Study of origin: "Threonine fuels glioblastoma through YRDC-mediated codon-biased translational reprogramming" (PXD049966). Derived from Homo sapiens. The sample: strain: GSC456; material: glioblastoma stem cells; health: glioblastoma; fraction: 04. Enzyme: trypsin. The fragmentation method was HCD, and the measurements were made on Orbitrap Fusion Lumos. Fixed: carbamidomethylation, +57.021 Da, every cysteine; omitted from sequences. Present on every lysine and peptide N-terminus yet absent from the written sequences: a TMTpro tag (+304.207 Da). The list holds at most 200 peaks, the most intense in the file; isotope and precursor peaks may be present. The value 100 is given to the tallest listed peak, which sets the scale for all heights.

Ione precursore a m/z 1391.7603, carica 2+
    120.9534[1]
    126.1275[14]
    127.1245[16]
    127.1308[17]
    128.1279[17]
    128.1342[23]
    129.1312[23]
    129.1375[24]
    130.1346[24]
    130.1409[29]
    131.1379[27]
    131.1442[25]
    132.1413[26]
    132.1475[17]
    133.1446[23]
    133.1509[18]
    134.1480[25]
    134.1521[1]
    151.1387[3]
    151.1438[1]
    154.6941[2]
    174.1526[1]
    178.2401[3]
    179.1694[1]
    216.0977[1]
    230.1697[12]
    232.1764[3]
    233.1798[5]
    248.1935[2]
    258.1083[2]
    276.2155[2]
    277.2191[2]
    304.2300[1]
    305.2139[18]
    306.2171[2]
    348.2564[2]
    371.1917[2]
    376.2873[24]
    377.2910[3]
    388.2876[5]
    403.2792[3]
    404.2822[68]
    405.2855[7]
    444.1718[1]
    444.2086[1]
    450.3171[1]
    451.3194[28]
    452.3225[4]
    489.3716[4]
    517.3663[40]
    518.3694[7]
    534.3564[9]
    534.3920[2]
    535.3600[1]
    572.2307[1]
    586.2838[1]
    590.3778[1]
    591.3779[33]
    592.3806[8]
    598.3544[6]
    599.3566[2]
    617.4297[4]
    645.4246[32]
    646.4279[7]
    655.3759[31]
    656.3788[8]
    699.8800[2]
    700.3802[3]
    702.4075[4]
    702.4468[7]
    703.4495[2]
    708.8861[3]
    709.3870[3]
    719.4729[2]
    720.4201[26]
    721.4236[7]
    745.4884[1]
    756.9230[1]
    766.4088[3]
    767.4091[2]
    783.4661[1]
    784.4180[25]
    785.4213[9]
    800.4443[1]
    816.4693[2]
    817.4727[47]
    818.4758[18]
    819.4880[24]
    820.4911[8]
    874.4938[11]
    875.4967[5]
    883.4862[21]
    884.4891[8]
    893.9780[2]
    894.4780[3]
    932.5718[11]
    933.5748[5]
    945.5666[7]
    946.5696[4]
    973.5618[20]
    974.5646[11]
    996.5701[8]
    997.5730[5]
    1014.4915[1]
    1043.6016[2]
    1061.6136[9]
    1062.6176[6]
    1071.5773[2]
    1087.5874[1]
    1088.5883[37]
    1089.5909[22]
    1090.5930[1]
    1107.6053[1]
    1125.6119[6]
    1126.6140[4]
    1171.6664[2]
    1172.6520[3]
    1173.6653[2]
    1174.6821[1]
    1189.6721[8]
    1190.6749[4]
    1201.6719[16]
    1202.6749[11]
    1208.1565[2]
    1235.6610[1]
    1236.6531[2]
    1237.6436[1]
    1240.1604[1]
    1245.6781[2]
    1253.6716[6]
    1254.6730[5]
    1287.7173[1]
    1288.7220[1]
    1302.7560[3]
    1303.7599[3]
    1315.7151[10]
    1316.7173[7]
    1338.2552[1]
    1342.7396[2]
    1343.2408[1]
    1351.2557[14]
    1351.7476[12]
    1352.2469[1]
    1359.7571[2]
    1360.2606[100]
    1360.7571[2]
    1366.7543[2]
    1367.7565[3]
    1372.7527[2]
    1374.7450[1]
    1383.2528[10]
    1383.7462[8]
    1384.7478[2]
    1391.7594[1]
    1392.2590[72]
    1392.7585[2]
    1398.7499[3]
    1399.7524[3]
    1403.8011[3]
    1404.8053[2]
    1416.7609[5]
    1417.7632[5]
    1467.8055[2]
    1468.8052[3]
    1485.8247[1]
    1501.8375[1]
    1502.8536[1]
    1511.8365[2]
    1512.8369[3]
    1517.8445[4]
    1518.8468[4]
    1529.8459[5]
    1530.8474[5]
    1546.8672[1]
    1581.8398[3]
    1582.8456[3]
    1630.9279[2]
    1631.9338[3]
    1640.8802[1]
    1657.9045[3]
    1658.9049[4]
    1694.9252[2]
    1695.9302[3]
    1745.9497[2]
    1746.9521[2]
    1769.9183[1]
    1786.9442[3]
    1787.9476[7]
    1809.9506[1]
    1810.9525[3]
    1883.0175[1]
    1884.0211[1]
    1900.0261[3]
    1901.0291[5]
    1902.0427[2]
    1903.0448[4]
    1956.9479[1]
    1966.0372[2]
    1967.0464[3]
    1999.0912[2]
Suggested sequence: VIQGDGVDINTLQEIVEGM[+15.9949]K - 0.99
Modified residues: oxidation on M19
Formula: C108[13C]14H206N26[15N]4O40S
Calculated monoisotopic mass: 2781.5079 Da
Precursor mass error: -0.7 ppm
Explained intensity: 80%
Cleavages seen: 19 of 19
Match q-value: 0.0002
Taxon: Homo sapiens
Measured neutral mass: 2781.506 Da
Order not fixed by the main ion series: none
Explained peaks: 451.3194 y1, 598.3544 y2, 655.3759 y3, 784.4180 y4, 883.4862 y5, 996.5701 y6, 1125.6119 y7, 1253.6716 y8, 1366.7543 y9, 1467.8055 y10, 1581.8398 y11, 1694.9252 y12, 1809.9506 y13, 1966.0372 y15, 404.2822 b1, 517.3663 b2, 645.4246 b3, 702.4468 b4, 817.4727 b5, 874.4938 b6, 973.5618 b7, 1088.5883 b8, 1201.6719 b9, 1315.7151 b10, 1416.7609 b11, 1529.8459 b12, 1657.9045 b13, 1786.9442 b14, 1900.0261 b15, 1999.0912 b16, 534.3564 y2-CH4SO, 591.3779 y3-CH4SO, 720.4201 y4-CH4SO, 766.4088 y4-H2O, 819.4880 y5-CH4SO, 932.5718 y6-CH4SO, 1061.6136 y7-CH4SO, 1107.6053 y7-H2O, 1189.6721 y8-CH4SO, 1235.6610 y8-H2O, 1236.6531 y8-NH3, 1302.7560 y9-CH4SO, 1403.8011 y10-CH4SO, 1517.8445 y11-CH4SO, 1630.9279 y12-CH4SO, 1745.9497 y13-CH4SO, 1902.0427 y15-CH4SO, 800.4443 b5-NH3, 1398.7499 b11-H2O, 1511.8365 b12-H2O, 1640.8802 b13-NH3, 1769.9183 b14-NH3, 1883.0175 b15-NH3, 376.2873 a1, 489.3716 a2, 617.4297 a3, 945.5666 a7, 1287.7173 a10, 1359.7571 precursor-CH4SO^2+, 1383.2528 precursor-NH3^2+, 1391.7594 precursor^2+, 216.0977 int(NT), 258.1083 int(QE), 371.1917 int(LQE), 444.2086 int(DINT), 305.2139 tag ion, 126.1275 reporter ion, 127.1245 reporter ion, 127.1308 reporter ion, 128.1279 reporter ion, 128.1342 reporter ion, 129.1312 reporter ion, 129.1375 reporter ion, 130.1346 reporter ion, 130.1409 reporter ion, 131.1379 reporter ion, 131.1442 reporter ion, 132.1413 reporter ion, 132.1475 reporter ion, 133.1446 reporter ion, 133.1509 reporter ion, 134.1480 reporter ion, 134.1521 reporter ion, 306.2171 tag ion isotope, 377.2910 a1 isotope, 405.2855 b1 isotope, 452.3225 y1 isotope, 518.3694 b2 isotope, 535.3600 y2-CH4SO isotope, 592.3806 y3-CH4SO isotope, 599.3566 y2 isotope, 646.4279 b3 isotope, 656.3788 y3 isotope, 703.4495 b4 isotope, 721.4236 y4-CH4SO isotope, 767.4091 y4-H2O isotope, 785.4213 y4 isotope, 818.4758 b5 isotope, 820.4911 y5-CH4SO isotope, 875.4967 b6 isotope, 884.4891 y5 isotope, 933.5748 y6-CH4SO isotope, 946.5696 a7 isotope, 974.5646 b7 isotope, 997.5730 y6 isotope, 1062.6176 y7-CH4SO isotope, 1089.5909 b8 isotope, 1090.5930 b8 2nd isotope, 1126.6140 y7 isotope, 1190.6749 y8-CH4SO isotope, 1202.6749 b9 isotope, 1254.6730 y8 isotope, 1288.7220 a10 isotope, 1303.7599 y9-CH4SO isotope, 1316.7173 b10 isotope, 1367.7565 y9 isotope, 1383.7462 precursor-NH3^2+ isotope, 1399.7524 b11-H2O isotope, 1404.8053 y10-CH4SO isotope, 1417.7632 b11 isotope, 1468.8052 y10 isotope, 1512.8369 b12-H2O isotope, 1518.8468 y11-CH4SO isotope, 1530.8474 b12 isotope, 1582.8456 y11 isotope, 1631.9338 y12-CH4SO isotope, 1658.9049 b13 isotope, 1695.9302 y12 isotope, 1746.9521 y13-CH4SO isotope, 1787.9476 b14 isotope, 1884.0211 b15-NH3 isotope, 1901.0291 b15 isotope, 1903.0448 y15-CH4SO isotope, 1967.0464 y15 isotope